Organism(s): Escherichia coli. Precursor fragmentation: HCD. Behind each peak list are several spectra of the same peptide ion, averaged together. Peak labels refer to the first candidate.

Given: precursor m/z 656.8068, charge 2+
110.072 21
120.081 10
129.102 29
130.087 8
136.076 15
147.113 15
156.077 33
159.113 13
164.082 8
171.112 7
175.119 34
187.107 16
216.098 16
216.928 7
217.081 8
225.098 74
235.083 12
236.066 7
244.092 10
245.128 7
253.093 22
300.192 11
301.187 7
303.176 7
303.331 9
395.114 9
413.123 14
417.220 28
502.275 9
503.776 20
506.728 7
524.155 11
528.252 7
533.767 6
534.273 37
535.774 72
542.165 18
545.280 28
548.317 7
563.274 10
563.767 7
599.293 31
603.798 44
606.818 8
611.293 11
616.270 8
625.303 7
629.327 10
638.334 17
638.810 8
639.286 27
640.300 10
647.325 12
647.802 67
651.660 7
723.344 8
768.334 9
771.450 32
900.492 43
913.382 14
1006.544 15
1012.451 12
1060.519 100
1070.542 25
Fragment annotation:
110.072  immonium H
175.119  y1
225.098  a2
235.083  b2-H2O
236.066  b2-NH3
253.093  b2
395.114  b3-H2O
413.123  b3
417.220  y4
524.155  b4-H2O
528.252  y5-NH3
542.165  b4
545.280  y5
599.293  y10(2+)
647.802  p-H2O(2+)
768.334  b6
771.450  y7
900.492  y8
1060.519  y9
Assignment: N[Deamidated]HC[Carbamidomethyl]EILQGNAR (prob. 0.99)
Formula: C52H85N19O19S
Calculated mass: 1311.5990 Da
Explained intensity: 46%
Bond coverage: 7 of 10
From protein: Soluble pyridine nucleotide transhydrogenase (sthA, P27306)
Location: 108-118